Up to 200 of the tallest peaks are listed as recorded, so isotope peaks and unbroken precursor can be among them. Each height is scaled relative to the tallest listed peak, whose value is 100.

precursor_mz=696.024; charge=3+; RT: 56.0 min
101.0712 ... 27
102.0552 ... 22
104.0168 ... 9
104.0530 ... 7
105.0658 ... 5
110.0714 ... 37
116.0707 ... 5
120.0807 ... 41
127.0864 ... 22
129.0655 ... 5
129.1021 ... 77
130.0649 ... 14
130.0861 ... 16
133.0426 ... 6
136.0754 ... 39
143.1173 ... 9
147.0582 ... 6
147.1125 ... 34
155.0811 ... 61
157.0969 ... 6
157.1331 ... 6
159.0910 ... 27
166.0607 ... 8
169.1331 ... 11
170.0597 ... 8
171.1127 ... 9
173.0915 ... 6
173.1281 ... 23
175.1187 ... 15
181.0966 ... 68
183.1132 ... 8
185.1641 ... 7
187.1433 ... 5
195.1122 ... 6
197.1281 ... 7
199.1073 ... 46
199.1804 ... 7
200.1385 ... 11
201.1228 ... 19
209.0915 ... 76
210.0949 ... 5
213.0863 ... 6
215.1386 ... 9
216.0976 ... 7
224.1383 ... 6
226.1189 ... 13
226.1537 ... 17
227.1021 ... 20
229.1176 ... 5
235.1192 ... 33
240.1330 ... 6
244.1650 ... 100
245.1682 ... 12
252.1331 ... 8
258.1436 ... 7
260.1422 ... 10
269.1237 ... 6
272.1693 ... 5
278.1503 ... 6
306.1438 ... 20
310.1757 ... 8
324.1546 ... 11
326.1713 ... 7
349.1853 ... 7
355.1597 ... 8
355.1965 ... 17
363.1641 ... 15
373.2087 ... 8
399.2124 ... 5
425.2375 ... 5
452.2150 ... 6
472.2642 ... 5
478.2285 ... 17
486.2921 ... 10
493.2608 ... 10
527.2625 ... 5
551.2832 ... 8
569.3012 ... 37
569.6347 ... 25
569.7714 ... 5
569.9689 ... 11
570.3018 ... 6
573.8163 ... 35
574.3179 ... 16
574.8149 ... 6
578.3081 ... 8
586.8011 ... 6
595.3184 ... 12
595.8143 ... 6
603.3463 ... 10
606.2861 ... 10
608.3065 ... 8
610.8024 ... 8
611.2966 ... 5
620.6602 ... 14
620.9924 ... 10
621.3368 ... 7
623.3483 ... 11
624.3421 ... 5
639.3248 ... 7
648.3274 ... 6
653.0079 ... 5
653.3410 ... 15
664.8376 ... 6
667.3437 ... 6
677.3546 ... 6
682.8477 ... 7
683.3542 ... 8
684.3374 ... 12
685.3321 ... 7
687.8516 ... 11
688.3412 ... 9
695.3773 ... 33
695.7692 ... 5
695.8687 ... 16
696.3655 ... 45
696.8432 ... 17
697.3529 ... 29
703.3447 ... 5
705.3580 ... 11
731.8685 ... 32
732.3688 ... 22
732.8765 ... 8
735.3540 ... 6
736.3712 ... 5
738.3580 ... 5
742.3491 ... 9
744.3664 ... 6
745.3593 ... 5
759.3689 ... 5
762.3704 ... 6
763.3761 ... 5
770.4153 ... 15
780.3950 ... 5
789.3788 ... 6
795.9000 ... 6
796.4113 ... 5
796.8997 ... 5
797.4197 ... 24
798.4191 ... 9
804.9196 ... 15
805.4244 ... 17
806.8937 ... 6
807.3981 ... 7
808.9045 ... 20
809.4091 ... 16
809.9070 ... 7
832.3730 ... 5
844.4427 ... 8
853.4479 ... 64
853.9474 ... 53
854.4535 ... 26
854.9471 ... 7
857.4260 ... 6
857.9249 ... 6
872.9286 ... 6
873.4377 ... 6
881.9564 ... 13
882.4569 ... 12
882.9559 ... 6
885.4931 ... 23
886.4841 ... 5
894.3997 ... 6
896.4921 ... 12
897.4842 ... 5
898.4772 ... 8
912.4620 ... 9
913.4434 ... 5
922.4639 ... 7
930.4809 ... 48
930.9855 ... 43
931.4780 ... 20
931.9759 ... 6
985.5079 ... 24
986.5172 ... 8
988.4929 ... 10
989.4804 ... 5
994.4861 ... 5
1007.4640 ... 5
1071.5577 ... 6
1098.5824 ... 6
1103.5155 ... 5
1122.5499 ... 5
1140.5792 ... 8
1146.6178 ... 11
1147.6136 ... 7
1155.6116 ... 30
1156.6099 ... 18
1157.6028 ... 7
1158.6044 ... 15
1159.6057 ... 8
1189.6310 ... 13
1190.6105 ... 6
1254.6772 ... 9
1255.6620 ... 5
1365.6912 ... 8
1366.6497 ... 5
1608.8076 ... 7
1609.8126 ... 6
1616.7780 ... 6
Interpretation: EPPGPPEQVGLSQFHLEPK
Match confidence: secure, 99%
Mods: none
Species: Homo sapiens
Measured neutral mass: 2085.050 Da
Labelled peaks: 101.0712 (imm(Q)), 102.0552 (a1), 110.0714 (imm(H)), 120.0807 (imm(F)), 127.0864 (PG-CO internal), 129.1021 (y1-H2O), 130.0861 (y1-NH3), 143.1173 (GL-CO internal), 147.1125 (y1), 155.0811 (PG internal), 157.0969 (VG internal), 171.1127 (GL internal), 173.1281 (LS-CO internal), 183.1132 (LS-H2O internal), 195.1122 (PP internal), 199.1073 (a2), 201.1228 (LS internal), 209.0915 (b2-H2O), 210.0949 (b2-H2O isotope), 216.0976 (SQ internal), 226.1537 (y2-H2O), 227.1021 (b2), 240.1330 (GLS-H2O internal), 244.1650 (y2), 245.1682 (y2 isotope), 252.1331 (PPG internal), 258.1436 (GLS internal), 306.1438 (b3-H2O), 324.1546 (b3), 349.1853 (PPGP internal), 355.1597 (PEQ internal), 355.1965 (y3-H2O), 363.1641 (b4-H2O), 373.2087 (y3), 452.2150 (PPEQ internal), 478.2285 (b5), 486.2921 (y4), 493.2608 (y8^2), 527.2625 (FHLE internal), 551.2832 (PPEQV internal), 569.3012 (y10-H2O^2), 578.3081 (y10^2), 606.2861 (PGPPEQ internal), 608.3065 (PPEQVG internal), 620.6602 (y17^3), 620.9924 (y17^3 isotope), 623.3483 (y5), 653.0079 (y18^3), 683.3542 (y12-NH3^2), 770.4153 (y6), 804.9196 (y14^2), 805.4244 (y14^2 isotope), 832.3730 (b8), 844.4427 (y15-H2O^2), 853.4479 (y15^2), 853.9474 (y15^2 isotope), 854.4535 (y15^2 2nd isotope), 857.4260 (b16^2), 857.9249 (b16^2 isotope), 881.9564 (y16^2), 882.4569 (y16^2 isotope), 882.9559 (y16^2 2nd isotope), 898.4772 (y7), 913.4434 (b9-H2O), 930.4809 (y17^2), 930.9855 (y17^2 isotope), 985.5079 (y8), 986.5172 (y8 isotope), 1098.5824 (y9), 1155.6116 (y10), 1156.6099 (y10 isotope), 1254.6772 (y11)

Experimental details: The sample originates from Homo sapiens. Sample conditions: material: ejaculated spermatozoa. Fragmentation = HCD.